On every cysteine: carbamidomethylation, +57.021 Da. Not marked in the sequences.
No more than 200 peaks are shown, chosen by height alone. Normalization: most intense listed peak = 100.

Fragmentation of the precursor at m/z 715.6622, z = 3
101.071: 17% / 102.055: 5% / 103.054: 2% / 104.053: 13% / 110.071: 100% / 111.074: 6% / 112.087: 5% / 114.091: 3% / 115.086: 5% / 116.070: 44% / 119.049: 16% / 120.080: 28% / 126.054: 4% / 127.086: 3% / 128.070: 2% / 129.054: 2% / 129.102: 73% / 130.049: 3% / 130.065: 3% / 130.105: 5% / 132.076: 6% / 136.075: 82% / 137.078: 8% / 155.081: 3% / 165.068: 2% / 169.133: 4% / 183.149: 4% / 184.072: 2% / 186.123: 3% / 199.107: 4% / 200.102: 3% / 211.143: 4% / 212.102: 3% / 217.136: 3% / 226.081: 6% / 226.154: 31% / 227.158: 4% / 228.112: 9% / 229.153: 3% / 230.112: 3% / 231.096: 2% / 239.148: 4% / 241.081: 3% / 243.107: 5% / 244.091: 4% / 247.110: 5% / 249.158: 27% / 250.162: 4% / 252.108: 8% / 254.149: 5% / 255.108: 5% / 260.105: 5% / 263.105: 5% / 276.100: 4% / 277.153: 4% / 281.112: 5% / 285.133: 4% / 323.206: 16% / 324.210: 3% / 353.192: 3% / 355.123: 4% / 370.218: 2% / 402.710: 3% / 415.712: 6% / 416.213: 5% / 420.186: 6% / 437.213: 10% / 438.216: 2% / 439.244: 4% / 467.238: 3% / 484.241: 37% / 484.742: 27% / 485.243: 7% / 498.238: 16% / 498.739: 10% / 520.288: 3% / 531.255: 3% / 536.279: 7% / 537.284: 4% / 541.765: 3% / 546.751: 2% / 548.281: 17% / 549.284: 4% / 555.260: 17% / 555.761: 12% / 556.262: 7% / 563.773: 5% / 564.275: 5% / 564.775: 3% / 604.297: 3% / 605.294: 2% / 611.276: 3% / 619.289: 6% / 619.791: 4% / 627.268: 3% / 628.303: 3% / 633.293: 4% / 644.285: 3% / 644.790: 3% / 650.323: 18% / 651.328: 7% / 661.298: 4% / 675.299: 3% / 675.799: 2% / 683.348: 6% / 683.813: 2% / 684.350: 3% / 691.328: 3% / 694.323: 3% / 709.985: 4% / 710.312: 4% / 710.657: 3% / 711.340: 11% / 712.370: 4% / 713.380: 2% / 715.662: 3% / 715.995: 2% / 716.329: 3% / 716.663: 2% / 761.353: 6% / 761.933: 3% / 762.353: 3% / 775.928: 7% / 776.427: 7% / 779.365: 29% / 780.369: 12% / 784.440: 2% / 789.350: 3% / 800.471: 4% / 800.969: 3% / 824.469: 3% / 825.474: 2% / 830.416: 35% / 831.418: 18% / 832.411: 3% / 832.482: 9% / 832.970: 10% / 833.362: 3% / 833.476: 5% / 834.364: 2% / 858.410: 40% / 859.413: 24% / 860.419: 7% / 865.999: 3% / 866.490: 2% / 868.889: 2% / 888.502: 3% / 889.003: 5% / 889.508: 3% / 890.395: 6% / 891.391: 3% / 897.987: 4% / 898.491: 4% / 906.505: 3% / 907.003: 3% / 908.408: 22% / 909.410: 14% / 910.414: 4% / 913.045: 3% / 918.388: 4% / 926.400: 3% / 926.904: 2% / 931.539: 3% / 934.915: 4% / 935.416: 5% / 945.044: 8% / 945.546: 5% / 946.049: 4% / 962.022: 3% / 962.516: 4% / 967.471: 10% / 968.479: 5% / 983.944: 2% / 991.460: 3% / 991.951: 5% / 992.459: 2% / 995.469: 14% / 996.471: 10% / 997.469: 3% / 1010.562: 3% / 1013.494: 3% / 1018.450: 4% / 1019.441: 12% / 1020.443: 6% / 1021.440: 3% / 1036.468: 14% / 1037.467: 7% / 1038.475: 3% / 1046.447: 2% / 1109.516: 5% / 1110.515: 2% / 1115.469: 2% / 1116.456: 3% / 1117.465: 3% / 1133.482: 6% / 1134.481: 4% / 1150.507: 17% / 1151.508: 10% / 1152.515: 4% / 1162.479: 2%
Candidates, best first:
* YLDRYFHNQEENVRFD: 0.99
Formula: C96H133N27O30
Theoretical neutral mass: 2143.9712 Da
Order taken from the database: D3-R4, F15-D16
Assignments: [(101.07, "imm Q"), (102.06, "imm E"), (110.07, "imm H"), (111.07, "imm H M+1"), (112.09, "imm R-NH3"), (120.08, "imm F"), (136.08, "imm Y"), (137.08, "imm Y M+1"), (226.08, "int(EN-H2O)"), (243.11, "int(NQ)"), (244.09, "int(EN)"), (249.16, "a2"), (250.16, "a2 M+1"), (252.11, "int(HN)"), (263.11, "y2-H2O"), (277.15, "b2"), (281.11, "y2"), (285.13, "int(FH)"), (370.22, "int(NVR)"), (420.19, "y3-NH3"), (437.21, "y3"), (438.22, "y3 M+1"), (467.24, "int(RYF)"), (498.24, "b7++"), (498.74, "b7++ M+1"), (520.29, "a4"), (531.26, "b4-NH3"), (536.28, "y4"), (537.28, "y4 M+1"), (546.75, "b8-NH3++"), (548.28, "b4"), (549.28, "b4 M+1"), (555.26, "b8++"), (555.76, "b8++ M+1"), (556.26, "b8++ M+2"), (604.30, "int(RYFH)"), (619.29, "b9++"), (619.79, "b9++ M+1"), (633.29, "y5-NH3"), (644.29, "y10++"), (644.79, "y10++ M+1"), (650.32, "y5"), (651.33, "y5 M+1"), (675.30, "b10-NH3++"), (675.80, "b10-NH3++ M+1"), (683.35, "a5"), (683.81, "b10++"), (684.35, "a5 M+1"), (694.32, "b5-NH3"), (709.99, "precursor-NH3+++"), (710.31, "precursor-NH3+++ M+1"), (711.34, "b5"), (715.66, "precursor+++"), (716.00, "precursor+++ M+1"), (716.33, "precursor+++ M+2"), (716.66, "precursor+++ M+3"), (761.35, "y6-H2O"), (762.35, "y6-H2O M+1"), (779.37, "y6"), (780.37, "y6 M+1"), (830.42, "a6"), (831.42, "a6 M+1"), (858.41, "b6"), (859.41, "b6 M+1"), (860.42, "b6 M+2"), (868.89, "y13-NH3++"), (890.40, "y7-H2O"), (891.39, "y7-H2O M+1"), (908.41, "y7"), (909.41, "y7 M+1"), (910.41, "y7 M+2"), (926.40, "y14-NH3++"), (926.90, "y14-NH3++ M+1"), (934.92, "y14++"), (935.42, "y14++ M+1"), (967.47, "a7"), (968.48, "a7 M+1"), (991.46, "y15++"), (995.47, "b7"), (996.47, "b7 M+1"), (997.47, "b7 M+2"), (1018.45, "y8-H2O"), (1019.44, "y8-NH3"), (1020.44, "y8-NH3 M+1"), (1021.44, "y8-NH3 M+2"), (1036.47, "y8"), (1037.47, "y8 M+1"), (1038.48, "y8 M+2"), (1109.52, "b8"), (1110.52, "b8 M+1"), (1133.48, "y9-NH3"), (1134.48, "y9-NH3 M+1"), (1150.51, "y9"), (1151.51, "y9 M+1"), (1152.52, "y9 M+2")]

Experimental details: Taxonomy: Homo sapiens. The sample: strain: EBV-transformed B-lymphoblastoid cell line; material: cells; medium: RPMI with 10% fetal calf serum; extract: HLA-DQ bound peptides, anti-DQ affinity purification and acid elution; method: nano-LC C18, Q Exactive data-dependent acquisition, positive mode. The experiment used HCD for fragmentation.